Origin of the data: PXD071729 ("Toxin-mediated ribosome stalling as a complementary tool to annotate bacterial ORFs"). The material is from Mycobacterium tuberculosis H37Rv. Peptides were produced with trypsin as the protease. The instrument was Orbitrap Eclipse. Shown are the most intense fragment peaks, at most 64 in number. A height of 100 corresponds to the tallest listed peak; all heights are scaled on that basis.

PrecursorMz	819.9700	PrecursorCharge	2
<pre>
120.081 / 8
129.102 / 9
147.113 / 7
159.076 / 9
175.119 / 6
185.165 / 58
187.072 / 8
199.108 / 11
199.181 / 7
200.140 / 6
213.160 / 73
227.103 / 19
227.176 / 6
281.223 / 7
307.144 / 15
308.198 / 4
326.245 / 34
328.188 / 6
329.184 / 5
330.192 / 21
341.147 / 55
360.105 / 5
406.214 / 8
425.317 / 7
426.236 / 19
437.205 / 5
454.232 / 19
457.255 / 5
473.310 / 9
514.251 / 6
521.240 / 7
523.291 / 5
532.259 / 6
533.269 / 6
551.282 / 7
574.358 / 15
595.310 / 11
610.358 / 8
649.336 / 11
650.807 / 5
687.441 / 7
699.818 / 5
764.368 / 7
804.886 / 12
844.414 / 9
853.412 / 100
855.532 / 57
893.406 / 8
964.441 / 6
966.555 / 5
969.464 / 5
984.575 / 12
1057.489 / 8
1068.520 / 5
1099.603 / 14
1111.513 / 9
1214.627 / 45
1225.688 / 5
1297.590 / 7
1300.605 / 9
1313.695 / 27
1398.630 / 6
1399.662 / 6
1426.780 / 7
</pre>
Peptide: VLLVDDEPALTNLVK, probability 99%
PTMs: none; Chemical formula: C74H127N17O24; Calculated monoisotopic mass: 1637.9240 Da; Precursor error: +0.9 ppm; Share of listed intensity explained: 49%; Taxon: Mycobacterium tuberculosis; Order not shown by the fragments: V1-L2, P8-A9, N12-V14
Marked peaks:
  213.160 b2
  185.165 a2
  855.532 y8
  1214.627 y11
  326.245 b3
  1313.695 y12
  227.103 int. EP
  574.358 y5
  1099.603 y10
  984.575 y9
  199.108 int. EP-CO
  473.310 y4
  129.102 y1-H2O
  610.358 int. PALTNL
  1426.780 y13
  425.317 b4
  199.181 int. LL-CO
  687.441 y6
  147.113 y1
  227.176 int. LL
  328.188 int. LVD
  966.555 y9-H2O
  360.105 int. DDE
  329.184 int. LTN
Looks chimeric with: DAIPENLPPLTADFAEDKDVC[Carbamidomethyl]K [z=3] - b2 187.072, y2 307.144, y3 406.214, y4 521.240, y5 649.336, y6 764.368, y7 893.406, y8 964.441, y9 1111.513, y12 1398.630